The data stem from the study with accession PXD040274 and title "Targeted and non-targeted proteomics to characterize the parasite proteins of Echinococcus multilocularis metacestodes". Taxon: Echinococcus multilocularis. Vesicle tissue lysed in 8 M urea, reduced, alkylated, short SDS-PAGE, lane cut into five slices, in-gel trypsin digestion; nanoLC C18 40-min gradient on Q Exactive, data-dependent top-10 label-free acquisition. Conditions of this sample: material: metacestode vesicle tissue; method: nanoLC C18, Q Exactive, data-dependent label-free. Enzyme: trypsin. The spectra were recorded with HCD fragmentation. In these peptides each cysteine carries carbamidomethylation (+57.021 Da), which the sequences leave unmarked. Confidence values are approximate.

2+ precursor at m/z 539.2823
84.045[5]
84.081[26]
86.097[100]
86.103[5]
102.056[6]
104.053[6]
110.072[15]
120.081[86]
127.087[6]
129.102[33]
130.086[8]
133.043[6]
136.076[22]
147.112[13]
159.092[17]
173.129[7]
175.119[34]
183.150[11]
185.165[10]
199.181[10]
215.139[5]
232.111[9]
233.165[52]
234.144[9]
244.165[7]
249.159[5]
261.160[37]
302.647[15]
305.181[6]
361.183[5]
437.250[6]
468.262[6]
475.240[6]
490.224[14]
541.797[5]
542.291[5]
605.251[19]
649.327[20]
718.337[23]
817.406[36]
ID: FLVLDEADR, 0.95
Molecular formula: C48H76N12O16; Theoretical neutral mass: 1076.5502 Da; Backbone bonds with an ion: 6 of 8
Fragment annotation:
- imm. L/I, 86.097
- imm. F, 120.081
- a2, 233.165
- b2, 261.160
- y7, 817.406
- y1, 175.119
- y6, 718.337
- y5, 605.251
- y4, 490.224
- imm. E, 102.056
- imm. E-H2O, 84.045
- y3, 361.183